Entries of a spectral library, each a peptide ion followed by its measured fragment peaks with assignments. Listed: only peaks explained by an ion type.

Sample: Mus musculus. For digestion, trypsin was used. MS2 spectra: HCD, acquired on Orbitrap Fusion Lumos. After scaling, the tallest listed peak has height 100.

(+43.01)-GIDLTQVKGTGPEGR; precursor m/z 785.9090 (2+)
MZ=1357.705 | ab=14 | ann=y_13
MZ=1242.688 | ab=7 | ann=y_12
MZ=1129.596 | ab=53 | ann=y_11
MZ=1028.547 | ab=45 | ann=y_10
MZ=900.493 | ab=45 | ann=y_9
MZ=801.421 | ab=100 | ann=y_8
MZ=777.399 | ab=94 | ann=prec-NH3 2+
MZ=776.900 | ab=24 | ann=prec-H2O 2+
MZ=770.409 | ab=9 | ann=b_7
MZ=735.899 | ab=7 | ann=y_14 2+
MZ=673.326 | ab=95 | ann=y_7
MZ=671.333 | ab=6 | ann=b_6
MZ=655.311 | ab=10 | ann=y_7-H2O
MZ=621.842 | ab=48 | ann=y_12 2+
MZ=616.304 | ab=15 | ann=y_6
MZ=612.837 | ab=8 | ann=y_12-H2O 2+
MZ=565.303 | ab=19 | ann=y_11 2+
MZ=543.276 | ab=22 | ann=b_5
MZ=525.265 | ab=28 | ann=b_5-H2O
MZ=515.260 | ab=18 | ann=y_5
MZ=514.782 | ab=8 | ann=y_10 2+
MZ=458.235 | ab=11 | ann=y_4
MZ=442.229 | ab=31 | ann=b_4
MZ=414.236 | ab=6 | ann=a_4
MZ=329.184 | ab=7 | ann=int(TQV)
MZ=329.145 | ab=53 | ann=b_3
MZ=232.140 | ab=22 | ann=y_2
MZ=230.114 | ab=8 | ann=int(TQ)
MZ=229.118 | ab=8 | ann=int(ID)
MZ=214.118 | ab=9 | ann=b_2
MZ=175.119 | ab=11 | ann=y_1
How sure: highly likely, 90%

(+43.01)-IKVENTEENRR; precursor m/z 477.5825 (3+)
MZ=1030.462 | ab=1 | ann=y_8-NH3
MZ=901.414 | ab=2 | ann=y_7-NH3
MZ=686.323 | ab=1 | ann=y_5-NH3
MZ=637.826 | ab=48 | ann=y_10 2+
MZ=629.313 | ab=5 | ann=y_10-NH3 2+
MZ=628.821 | ab=1 | ann=b_10 2+
MZ=573.778 | ab=100 | ann=y_9 2+
MZ=565.270 | ab=2 | ann=y_9-NH3 2+
MZ=557.277 | ab=2 | ann=y_4-NH3
MZ=524.244 | ab=24 | ann=y_8 2+
MZ=515.239 | ab=3 | ann=y_8-H2O 2+
MZ=471.907 | ab=5 | ann=prec-NH3 3+
MZ=459.722 | ab=8 | ann=y_7 2+
MZ=451.208 | ab=1 | ann=y_7-NH3 2+
MZ=445.264 | ab=1 | ann=y_3
MZ=428.239 | ab=1 | ann=y_3-NH3
MZ=425.553 | ab=13 | ann=y_10 3+
MZ=402.702 | ab=1 | ann=y_6 2+
MZ=287.657 | ab=2 | ann=y_4 2+
MZ=268.166 | ab=2 | ann=b_2-NH3
MZ=229.118 | ab=1 | ann=int(VE)
MZ=223.135 | ab=3 | ann=y_3 2+
MZ=201.124 | ab=1 | ann=int(VE-CO)
MZ=175.119 | ab=3 | ann=y_1
MZ=157.097 | ab=1 | ann=b_1
MZ=129.102 | ab=36 | ann=a_1
How sure: highly likely, 85%

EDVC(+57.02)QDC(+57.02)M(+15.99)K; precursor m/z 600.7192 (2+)
MZ=1071.401 | ab=10 | ann=y_8
MZ=956.363 | ab=21 | ann=y_7
MZ=892.366 | ab=12 | ann=y_7-CH4SO
MZ=857.295 | ab=100 | ann=y_6
MZ=840.277 | ab=14 | ann=y_6-NH3
MZ=839.282 | ab=7 | ann=y_6-H2O
MZ=793.293 | ab=69 | ann=y_6-CH4SO
MZ=697.262 | ab=53 | ann=y_5
MZ=680.239 | ab=43 | ann=y_5-NH3
MZ=679.256 | ab=14 | ann=y_5-H2O
MZ=633.270 | ab=26 | ann=y_5-CH4SO
MZ=569.206 | ab=69 | ann=y_4
MZ=505.208 | ab=28 | ann=y_4-CH4SO
MZ=486.170 | ab=11 | ann=b_4-H2O
MZ=478.687 | ab=15 | ann=y_7 2+
MZ=454.181 | ab=35 | ann=y_3
MZ=429.152 | ab=50 | ann=y_6 2+
MZ=420.641 | ab=18 | ann=y_6-NH3 2+
MZ=404.126 | ab=14 | ann=int(C(+57.02)QD)
MZ=397.152 | ab=11 | ann=y_6-CH4SO 2+
MZ=390.182 | ab=13 | ann=y_3-CH4SO
MZ=344.146 | ab=8 | ann=b_3
MZ=326.135 | ab=17 | ann=b_3-H2O
MZ=294.149 | ab=14 | ann=y_2
MZ=260.107 | ab=10 | ann=int(VC(+57.02))
MZ=245.077 | ab=88 | ann=b_2
MZ=227.066 | ab=41 | ann=b_2-H2O
MZ=217.081 | ab=12 | ann=a_2
MZ=147.112 | ab=18 | ann=y_1
MZ=133.043 | ab=38 | ann=immonium C(cam)
MZ=130.086 | ab=7 | ann=y_1-NH3
MZ=129.102 | ab=27 | ann=y_1-H2O
How sure: almost certain, 99%